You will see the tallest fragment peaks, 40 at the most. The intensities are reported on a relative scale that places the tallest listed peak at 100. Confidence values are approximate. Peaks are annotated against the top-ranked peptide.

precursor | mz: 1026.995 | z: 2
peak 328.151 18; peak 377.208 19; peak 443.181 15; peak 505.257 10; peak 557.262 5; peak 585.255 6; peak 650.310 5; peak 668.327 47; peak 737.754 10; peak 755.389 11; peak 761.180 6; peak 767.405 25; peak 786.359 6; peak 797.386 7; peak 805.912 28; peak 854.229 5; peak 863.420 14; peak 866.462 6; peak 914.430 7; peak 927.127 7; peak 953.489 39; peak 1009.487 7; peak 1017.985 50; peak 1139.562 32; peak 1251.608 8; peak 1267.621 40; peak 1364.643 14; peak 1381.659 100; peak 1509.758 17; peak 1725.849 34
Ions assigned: 377.208 y3, 505.257 y4, 668.327 y5, 767.405 y6, 866.462 y7, 953.489 y8, 1139.562 y10, 1267.621 y11, 1381.659 y12, 1509.758 y13, 755.389 y13^2, 805.912 y14^2, 1725.849 y15, 863.420 y15^2, 328.151 b3, 443.181 b4, 786.359 b7, 914.430 b8, 650.310 y5-18, 1364.643 y12-17, 797.386 y14-17^2, 585.255 b11-18^2, 1017.985 precursor-18^2
Plausible peptides:
  (fo)-DAIDTKNQADSVVYQTEK (prob. 90%)
Mods: formylation on the N-terminus | Chemical formula: C86H137N23O35 | Monoisotopic mass: 2051.9647 Da | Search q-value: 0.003 | Neutral mass: 2051.975 Da | Order not fixed by the main ion series: D1-I3, A9-D10, T16-K18

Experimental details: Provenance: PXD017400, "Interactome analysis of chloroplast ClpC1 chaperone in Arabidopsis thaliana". The sample originates from Arabidopsis thaliana. Recorded for this sample: material: rosette leaf, StrepTactin affinity eluate. Protease for the digest: trypsin. Instrument of acquisition: Q Exactive.